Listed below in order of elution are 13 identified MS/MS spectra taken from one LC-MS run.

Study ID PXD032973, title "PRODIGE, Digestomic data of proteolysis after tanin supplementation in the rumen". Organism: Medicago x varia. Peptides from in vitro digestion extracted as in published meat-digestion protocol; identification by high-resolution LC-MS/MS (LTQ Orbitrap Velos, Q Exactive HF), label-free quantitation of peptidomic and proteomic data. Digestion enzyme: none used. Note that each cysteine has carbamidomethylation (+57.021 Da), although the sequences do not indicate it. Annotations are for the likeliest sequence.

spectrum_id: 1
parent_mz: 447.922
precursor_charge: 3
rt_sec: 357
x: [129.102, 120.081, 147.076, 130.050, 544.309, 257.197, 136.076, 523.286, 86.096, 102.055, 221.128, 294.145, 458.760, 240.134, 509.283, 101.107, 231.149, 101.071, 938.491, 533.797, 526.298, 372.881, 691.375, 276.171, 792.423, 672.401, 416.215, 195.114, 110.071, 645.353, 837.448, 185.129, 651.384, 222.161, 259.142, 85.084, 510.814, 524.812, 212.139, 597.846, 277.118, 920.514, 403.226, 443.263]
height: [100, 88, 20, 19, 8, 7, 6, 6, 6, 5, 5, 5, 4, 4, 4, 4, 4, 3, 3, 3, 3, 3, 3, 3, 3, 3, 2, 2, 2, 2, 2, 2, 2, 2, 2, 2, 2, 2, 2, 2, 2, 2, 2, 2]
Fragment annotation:
- imm Q, 101.071
- imm K, 101.107
- imm E, 102.055
- imm F, 120.081
- y(1)-NH3, 130.050
- y(1), 147.076
- internal KK, 257.197
- b(2)-NH3, 259.142
- b(2), 276.171
- y(2)-NH3, 277.118
- y(2), 294.145
- internal KTGE, 416.215
- internal GEKK, 443.263
- y(4), 523.286
- b(9) 2+, 524.812
- y(9) 2+, 533.797
- y(10) 2+, 597.846
- y(5), 651.384
- b(6), 691.375
- y(7), 837.448
- y(8), 938.491
Peptide call: FKKTGEKKTFQ
Estimated probability: 99%
Monoisotopic mass: 1340.7452 Da
Explained intensity: 52%
Bonds covered: 8 of 10
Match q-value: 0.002

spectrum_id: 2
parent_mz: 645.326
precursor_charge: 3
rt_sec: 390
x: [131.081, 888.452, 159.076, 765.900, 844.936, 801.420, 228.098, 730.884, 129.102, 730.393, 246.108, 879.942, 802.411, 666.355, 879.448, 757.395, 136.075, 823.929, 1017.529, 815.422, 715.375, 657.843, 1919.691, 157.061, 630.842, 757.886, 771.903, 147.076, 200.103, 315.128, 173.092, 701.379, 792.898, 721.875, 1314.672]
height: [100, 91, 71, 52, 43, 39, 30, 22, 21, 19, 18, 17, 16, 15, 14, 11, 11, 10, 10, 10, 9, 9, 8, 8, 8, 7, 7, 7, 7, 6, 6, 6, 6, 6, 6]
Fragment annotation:
- a(2), 131.081
- b(2), 159.076
- internal AQ, 200.103
- b(3)-H2O, 228.098
- b(3), 246.108
- b(4)-H2O, 315.128
- y(11) 2+, 630.842
- y(12)-NH3 2+, 657.843
- y(12) 2+, 666.355
- y(6), 715.375
- y(13)-NH3 2+, 721.875
- y(14)-NH3 2+, 757.395
- y(14) 2+, 765.900
- y(15) 2+, 801.420
- y(7), 802.411
- y(16) 2+, 844.936
- y(17)-H2O 2+, 879.448
- y(17)-NH3 2+, 879.942
- y(17) 2+, 888.452
- y(9), 1017.529
- y(12)-NH3, 1314.672
Peptide call: SASSAAQASRKSSPRVTNE
Estimated probability: 99%
Monoisotopic mass: 1932.9613 Da
Explained intensity: 80%
Bonds covered: 9 of 18
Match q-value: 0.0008

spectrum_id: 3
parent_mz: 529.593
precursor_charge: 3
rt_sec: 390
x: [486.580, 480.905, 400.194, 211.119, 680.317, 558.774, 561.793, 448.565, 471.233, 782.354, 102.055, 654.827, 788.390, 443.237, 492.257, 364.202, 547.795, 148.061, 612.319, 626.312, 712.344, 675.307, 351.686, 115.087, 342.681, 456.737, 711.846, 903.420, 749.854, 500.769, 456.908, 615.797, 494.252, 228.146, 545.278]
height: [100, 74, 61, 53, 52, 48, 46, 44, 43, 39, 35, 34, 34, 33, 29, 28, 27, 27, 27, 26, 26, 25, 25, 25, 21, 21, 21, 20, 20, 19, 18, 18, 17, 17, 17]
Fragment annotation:
- imm E, 102.055
- y(1), 148.061
- b(2)-NH3, 211.119
- b(2), 228.146
- b(6) 2+, 342.681
- b(7) 2+, 400.194
- a(4), 443.237
- b(8) 2+, 456.737
- b(4), 471.233
- b(9) 2+, 492.257
- y(10) 2+, 558.774
- b(10)-NH3 2+, 561.793
- b(11)-NH3 2+, 626.312
- b(12)-NH3 2+, 654.827
- y(6), 675.307
- y(12) 2+, 680.317
- b(13)-NH3 2+, 711.846
- b(13)-NH3 2+ iso1, 712.344
- y(13)-NH3 2+, 749.854
- b(7)-NH3, 782.354
- y(7), 788.390
- y(8), 903.420
Peptide call: ARNEGRDLAREGNE
Estimated probability: 99%
Monoisotopic mass: 1585.7557 Da
Explained intensity: 63%
Bonds covered: 7 of 13
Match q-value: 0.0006

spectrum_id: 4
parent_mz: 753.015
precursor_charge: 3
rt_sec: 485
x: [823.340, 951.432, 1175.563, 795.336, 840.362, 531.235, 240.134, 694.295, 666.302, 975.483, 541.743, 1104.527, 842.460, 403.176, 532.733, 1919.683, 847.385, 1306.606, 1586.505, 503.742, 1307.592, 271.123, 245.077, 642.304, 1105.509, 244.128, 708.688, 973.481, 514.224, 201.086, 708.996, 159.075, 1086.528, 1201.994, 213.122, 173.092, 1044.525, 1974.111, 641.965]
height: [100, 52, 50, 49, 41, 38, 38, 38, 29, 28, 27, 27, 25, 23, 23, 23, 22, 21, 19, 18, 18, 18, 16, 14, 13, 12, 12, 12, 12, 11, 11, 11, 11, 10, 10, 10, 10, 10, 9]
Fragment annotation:
- internal AE-CO, 173.092
- internal AE, 201.086
- internal KD, 244.128
- y(2)-H2O, 245.077
- b(2)-NH3, 271.123
- b(3), 403.176
- b(4), 531.235
- b(8)-H2O 2+, 532.733
- b(8) 2+, 541.743
- a(5), 666.302
- b(5), 694.295
- b(6), 823.340
- y(7), 847.385
- b(7), 951.432
- y(8), 975.483
- y(9)-H2O, 1086.528
- y(9), 1104.527
- y(10), 1175.563
- y(11), 1306.606
Peptide call: MRDQYEKMAEKNRKDAED
Estimated probability: 99%
Monoisotopic mass: 2256.0263 Da
Explained intensity: 61%
Bonds covered: 9 of 17
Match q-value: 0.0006

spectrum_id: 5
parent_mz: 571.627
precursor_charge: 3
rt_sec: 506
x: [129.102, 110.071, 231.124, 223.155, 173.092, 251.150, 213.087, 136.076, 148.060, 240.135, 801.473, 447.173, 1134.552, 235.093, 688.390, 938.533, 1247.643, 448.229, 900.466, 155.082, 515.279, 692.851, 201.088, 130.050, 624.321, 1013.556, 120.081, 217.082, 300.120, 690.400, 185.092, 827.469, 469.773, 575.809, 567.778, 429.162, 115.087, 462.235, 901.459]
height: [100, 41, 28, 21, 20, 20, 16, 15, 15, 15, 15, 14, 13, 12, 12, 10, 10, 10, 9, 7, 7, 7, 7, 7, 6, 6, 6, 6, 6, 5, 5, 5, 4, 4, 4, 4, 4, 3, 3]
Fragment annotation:
- imm H, 110.071
- imm F, 120.081
- y(1)-H2O, 130.050
- y(1), 148.060
- a(2), 173.092
- b(2), 201.088
- y(2)-H2O, 217.082
- y(2), 235.093
- internal PDS, 300.120
- y(4)-H2O, 429.162
- y(4), 447.173
- b(4)-H2O, 448.229
- y(12) 3+, 462.235
- y(10) 2+, 567.778
- y(11) 2+, 624.321
- y(12) 2+, 692.851
- y(10), 1134.552
- y(11), 1247.643
Peptide call: AEKHLAARFNKPDSE
Estimated probability: 99%
Monoisotopic mass: 1711.8642 Da
Explained intensity: 38%
Bonds covered: 7 of 14
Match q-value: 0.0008

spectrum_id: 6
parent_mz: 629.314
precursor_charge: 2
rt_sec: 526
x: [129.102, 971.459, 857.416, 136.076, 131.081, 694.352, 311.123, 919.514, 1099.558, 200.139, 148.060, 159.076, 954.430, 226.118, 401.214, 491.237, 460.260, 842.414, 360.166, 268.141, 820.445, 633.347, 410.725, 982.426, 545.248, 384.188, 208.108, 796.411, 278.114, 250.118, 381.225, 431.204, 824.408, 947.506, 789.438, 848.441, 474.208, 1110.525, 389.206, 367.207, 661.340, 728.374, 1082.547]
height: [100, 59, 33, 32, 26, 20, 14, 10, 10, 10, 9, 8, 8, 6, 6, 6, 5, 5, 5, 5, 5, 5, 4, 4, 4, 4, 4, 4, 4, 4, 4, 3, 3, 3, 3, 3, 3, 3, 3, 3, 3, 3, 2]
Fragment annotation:
- a(2), 131.081
- imm Y, 136.076
- y(1), 148.060
- b(2), 159.076
- internal AK, 200.139
- internal NY-CO, 250.118
- internal NY, 278.114
- y(2), 311.123
- b(4)-NH3, 384.188
- b(7) 2+, 389.206
- b(4), 401.214
- internal NYGR, 491.237
- y(6), 694.352
- a(8), 820.445
- b(8), 848.441
- y(7), 857.416
- a(9), 919.514
- b(9), 947.506
- y(8)-NH3, 954.430
- y(8), 971.459
- y(9), 1099.558
Peptide call: SAKNYGRAVYE
Estimated probability: 99%
Monoisotopic mass: 1256.6149 Da
Explained intensity: 60%
Bonds covered: 8 of 10
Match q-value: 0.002

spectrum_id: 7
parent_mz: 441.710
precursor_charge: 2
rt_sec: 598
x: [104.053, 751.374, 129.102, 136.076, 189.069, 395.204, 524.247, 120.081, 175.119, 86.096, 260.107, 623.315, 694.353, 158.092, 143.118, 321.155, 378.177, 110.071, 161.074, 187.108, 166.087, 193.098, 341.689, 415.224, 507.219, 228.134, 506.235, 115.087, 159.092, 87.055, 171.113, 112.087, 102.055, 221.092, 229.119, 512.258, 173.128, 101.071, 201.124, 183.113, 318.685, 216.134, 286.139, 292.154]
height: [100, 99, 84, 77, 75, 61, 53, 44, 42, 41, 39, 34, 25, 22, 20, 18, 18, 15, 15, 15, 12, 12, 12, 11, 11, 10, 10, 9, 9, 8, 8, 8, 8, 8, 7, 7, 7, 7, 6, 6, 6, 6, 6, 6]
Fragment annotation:
- imm E, 102.055
- imm M, 104.053
- imm R-NH3, 112.087
- imm Y, 136.076
- internal AV-CO, 143.118
- y(1)-NH3, 158.092
- a(2), 161.074
- internal AV, 171.113
- y(1), 175.119
- b(2), 189.069
- internal GY-CO, 193.098
- internal VE-CO, 201.124
- internal GY, 221.092
- internal GAV, 228.134
- internal VE, 229.119
- b(3), 260.107
- internal VEG, 286.139
- y(2)-NH3, 321.155
- y(3)-NH3, 378.177
- y(3), 395.204
- y(4)-H2O, 506.235
- y(4)-NH3, 507.219
- y(4), 524.247
- y(5), 623.315
- y(6), 694.353
- y(7), 751.374
Peptide call: MGAVEGYR
Estimated probability: 99%
Monoisotopic mass: 881.4065 Da
Explained intensity: 72%
Bonds covered: 6 of 7
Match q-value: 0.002

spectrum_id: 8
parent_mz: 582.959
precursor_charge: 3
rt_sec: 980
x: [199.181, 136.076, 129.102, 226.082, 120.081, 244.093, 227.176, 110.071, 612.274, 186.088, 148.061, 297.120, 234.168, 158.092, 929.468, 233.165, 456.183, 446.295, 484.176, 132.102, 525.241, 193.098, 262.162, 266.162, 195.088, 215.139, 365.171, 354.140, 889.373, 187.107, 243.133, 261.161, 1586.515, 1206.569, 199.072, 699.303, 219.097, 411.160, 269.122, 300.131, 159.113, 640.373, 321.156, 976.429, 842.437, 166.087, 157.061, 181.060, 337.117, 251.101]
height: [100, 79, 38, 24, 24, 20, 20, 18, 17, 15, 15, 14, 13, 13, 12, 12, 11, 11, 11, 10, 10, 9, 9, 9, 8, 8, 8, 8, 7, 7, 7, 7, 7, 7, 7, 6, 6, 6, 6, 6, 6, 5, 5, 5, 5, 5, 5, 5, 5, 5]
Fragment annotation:
- imm H, 110.071
- y(1), 132.102
- imm Y, 136.076
- internal NA-CO, 158.092
- internal SV-CO, 159.113
- internal NA, 186.088
- internal SV, 187.107
- internal GH, 195.088
- a(2), 199.181
- y(4)-NH3 2+, 215.139
- internal EN-H2O, 226.082
- b(2), 227.176
- internal IE, 243.133
- internal EN, 244.093
- internal YS, 251.101
- internal HK, 266.162
- internal NAGG, 300.131
- y(4), 446.295
- y(6), 640.373
- y(8), 842.437
- y(9), 929.468
- y(12), 1206.569
Peptide call: LIENAGGYSSDGHKSVL
Estimated probability: 90%
Monoisotopic mass: 1745.8584 Da
Explained intensity: 59%
Bonds covered: 7 of 16
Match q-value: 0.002

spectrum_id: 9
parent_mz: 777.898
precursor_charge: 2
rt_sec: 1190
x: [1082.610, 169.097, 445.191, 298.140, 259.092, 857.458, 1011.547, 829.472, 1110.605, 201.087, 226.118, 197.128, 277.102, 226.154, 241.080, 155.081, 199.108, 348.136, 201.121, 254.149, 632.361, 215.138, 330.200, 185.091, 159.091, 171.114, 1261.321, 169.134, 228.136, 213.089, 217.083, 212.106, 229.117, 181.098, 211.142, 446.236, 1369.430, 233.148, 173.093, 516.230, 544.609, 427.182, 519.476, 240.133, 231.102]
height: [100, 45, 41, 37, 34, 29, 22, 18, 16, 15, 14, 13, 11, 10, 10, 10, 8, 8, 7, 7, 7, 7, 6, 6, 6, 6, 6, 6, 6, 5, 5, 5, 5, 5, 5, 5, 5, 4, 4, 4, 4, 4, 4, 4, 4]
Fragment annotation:
- internal PGV, 254.149
- y(2)-H2O, 259.092
- y(2), 277.102
- internal PAE, 298.140
- y(3), 348.136
- y(4)-H2O, 427.182
- y(4), 445.191
- b(6), 632.361
- a(8), 829.472
- b(8), 857.458
- b(10), 1011.547
- a(11), 1082.610
- b(11), 1110.605
Peptide call: AAFRVSPQPGVPAEE
Estimated probability: 90%
Monoisotopic mass: 1553.7838 Da
Explained intensity: 57%
Bonds covered: 6 of 14
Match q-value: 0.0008

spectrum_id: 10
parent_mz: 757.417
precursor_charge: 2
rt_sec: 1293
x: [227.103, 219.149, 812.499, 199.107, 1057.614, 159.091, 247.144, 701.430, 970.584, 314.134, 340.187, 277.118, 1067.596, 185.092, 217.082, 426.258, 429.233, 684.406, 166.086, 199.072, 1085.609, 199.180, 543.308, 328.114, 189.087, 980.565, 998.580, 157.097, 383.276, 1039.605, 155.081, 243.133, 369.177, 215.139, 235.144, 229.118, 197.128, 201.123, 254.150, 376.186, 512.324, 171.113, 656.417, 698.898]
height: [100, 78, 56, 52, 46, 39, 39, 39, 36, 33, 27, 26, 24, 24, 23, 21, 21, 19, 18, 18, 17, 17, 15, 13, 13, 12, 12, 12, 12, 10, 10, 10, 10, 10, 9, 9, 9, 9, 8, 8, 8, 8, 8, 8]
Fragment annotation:
- imm W, 159.091
- a(2), 199.180
- internal SPE, 314.134
- internal PEL, 340.187
- b(3), 383.276
- y(4), 429.233
- b(4), 512.324
- b(9) 2+, 543.308
- b(6), 684.406
- b(7), 812.499
- a(8), 970.584
- b(8)-H2O, 980.565
- b(8), 998.580
- a(9), 1057.614
- b(9)-H2O, 1067.596
- b(9), 1085.609
Peptide call: IIREATKWSPELA
Estimated probability: 90%
Monoisotopic mass: 1512.8300 Da
Explained intensity: 40%
Bonds covered: 6 of 12
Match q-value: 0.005

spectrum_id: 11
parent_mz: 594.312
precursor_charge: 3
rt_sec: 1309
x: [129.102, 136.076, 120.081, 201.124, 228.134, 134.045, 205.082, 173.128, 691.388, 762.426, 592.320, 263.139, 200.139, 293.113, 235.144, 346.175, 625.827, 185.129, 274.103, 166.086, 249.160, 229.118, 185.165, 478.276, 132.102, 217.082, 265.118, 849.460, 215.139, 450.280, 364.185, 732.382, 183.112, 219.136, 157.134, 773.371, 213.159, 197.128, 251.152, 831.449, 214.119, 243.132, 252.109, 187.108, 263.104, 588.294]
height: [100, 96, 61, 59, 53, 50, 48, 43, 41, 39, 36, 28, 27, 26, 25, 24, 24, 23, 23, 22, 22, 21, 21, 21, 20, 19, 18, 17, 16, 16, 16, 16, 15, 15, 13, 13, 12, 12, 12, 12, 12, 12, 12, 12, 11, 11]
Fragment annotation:
- y(1), 134.045
- a(2), 200.139
- y(2), 205.082
- b(2), 228.134
- internal TGD, 274.103
- a(4), 450.280
- b(4), 478.276
- b(5), 592.320
- b(12) 2+, 625.827
- b(6), 691.388
- b(14) 2+, 732.382
- b(7), 762.426
- b(8)-H2O, 831.449
- b(8), 849.460
Peptide call: LNLHNVASKTGDVNLAD
Estimated probability: 99%
Monoisotopic mass: 1779.9115 Da
Explained intensity: 34%
Bonds covered: 10 of 16
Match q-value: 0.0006

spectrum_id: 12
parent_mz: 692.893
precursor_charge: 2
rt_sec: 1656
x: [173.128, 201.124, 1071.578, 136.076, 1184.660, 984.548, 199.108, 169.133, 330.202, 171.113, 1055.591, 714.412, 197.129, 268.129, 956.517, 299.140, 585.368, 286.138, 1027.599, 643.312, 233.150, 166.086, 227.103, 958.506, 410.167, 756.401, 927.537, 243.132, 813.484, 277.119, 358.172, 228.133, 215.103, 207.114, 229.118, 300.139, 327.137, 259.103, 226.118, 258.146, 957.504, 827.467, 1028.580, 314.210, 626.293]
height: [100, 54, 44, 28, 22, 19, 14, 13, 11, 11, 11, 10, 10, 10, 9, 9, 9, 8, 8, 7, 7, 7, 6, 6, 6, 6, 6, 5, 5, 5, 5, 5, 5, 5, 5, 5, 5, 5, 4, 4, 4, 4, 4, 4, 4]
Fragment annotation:
- internal VP-CO, 169.133
- internal PT-CO, 171.113
- a(2), 173.128
- internal VP, 197.129
- internal PT, 199.108
- b(2), 201.124
- internal VE, 229.118
- y(2), 233.150
- internal ISG, 258.146
- internal SGN, 259.103
- b(3), 314.210
- y(3), 330.202
- internal SGNV, 358.172
- y(5), 585.368
- y(6), 714.412
- y(7), 813.484
- b(9), 956.517
- y(9), 984.548
- b(10), 1055.591
- y(10), 1071.578
- y(11), 1184.660
Peptide call: TVISGNVERVPTL
Estimated probability: 99%
Monoisotopic mass: 1383.7722 Da
Explained intensity: 70%
Bonds covered: 9 of 12
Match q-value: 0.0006

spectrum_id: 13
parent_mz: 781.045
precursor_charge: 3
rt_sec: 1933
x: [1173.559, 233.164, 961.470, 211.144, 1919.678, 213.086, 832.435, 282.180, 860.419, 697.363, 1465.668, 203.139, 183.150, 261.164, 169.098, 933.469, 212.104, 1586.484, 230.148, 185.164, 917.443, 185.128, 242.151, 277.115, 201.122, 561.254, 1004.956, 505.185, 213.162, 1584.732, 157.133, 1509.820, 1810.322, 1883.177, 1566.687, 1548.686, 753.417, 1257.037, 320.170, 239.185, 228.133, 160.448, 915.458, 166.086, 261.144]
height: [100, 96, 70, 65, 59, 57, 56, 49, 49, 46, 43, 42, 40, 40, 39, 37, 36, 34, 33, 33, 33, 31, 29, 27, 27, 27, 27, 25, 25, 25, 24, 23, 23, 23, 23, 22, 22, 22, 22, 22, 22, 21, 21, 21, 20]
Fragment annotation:
- y(2)-H2O, 185.128
- y(2), 203.139
- b(2), 320.170
- b(5), 697.363
- a(6), 832.435
- b(6), 860.419
- b(7), 961.470
- b(16)-NH3 2+, 1004.956
- b(9), 1173.559
- b(11), 1465.668
- b(12)-H2O, 1548.686
- b(12), 1566.687
Peptide call: YRLTYYTPDYETKDTDILA
Estimated probability: 90%
Monoisotopic mass: 2340.1162 Da
Explained intensity: 33%
Bonds covered: 8 of 18
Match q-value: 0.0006